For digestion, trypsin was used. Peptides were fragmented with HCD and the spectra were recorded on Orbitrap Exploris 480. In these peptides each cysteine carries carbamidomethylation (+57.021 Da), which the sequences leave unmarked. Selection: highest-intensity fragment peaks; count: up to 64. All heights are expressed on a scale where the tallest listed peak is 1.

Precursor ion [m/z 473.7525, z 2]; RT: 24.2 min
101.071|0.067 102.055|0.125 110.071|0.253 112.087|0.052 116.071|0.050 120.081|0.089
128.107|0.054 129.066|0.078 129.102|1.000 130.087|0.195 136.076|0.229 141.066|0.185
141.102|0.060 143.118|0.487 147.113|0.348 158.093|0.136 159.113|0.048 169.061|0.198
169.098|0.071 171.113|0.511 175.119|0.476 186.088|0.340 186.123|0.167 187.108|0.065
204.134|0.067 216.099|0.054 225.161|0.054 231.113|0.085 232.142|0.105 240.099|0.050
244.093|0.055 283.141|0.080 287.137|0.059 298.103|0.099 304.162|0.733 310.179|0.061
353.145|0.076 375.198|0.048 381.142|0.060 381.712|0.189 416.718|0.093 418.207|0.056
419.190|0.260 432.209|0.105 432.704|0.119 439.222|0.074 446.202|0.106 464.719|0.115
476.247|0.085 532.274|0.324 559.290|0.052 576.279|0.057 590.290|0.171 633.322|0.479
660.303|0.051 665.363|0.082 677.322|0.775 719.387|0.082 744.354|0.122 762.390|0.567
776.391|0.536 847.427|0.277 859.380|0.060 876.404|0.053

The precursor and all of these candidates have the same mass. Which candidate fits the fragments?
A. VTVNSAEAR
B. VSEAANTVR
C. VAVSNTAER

C, that is, VAVSNTAER.

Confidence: firm
Assignments: y6 at 677.322 | y2 at 304.162 | y7 at 776.391 | b2 at 171.113 | a2 at 143.118 | y1 at 175.119 | y8 at 847.427 | y5 at 590.290 | y1-NH3 at 158.093 | imm(E) at 102.055 | y4 at 476.247 | y2-NH3 at 287.137 | imm(R-NH3) at 112.087 | y3 at 375.198
Likely interfering peptide: ANETIDER/2 at m/z 474.23, with b2 at 186.088 | y3 at 419.190 | y4 at 532.274 | y5 at 633.322 | y7 at 876.404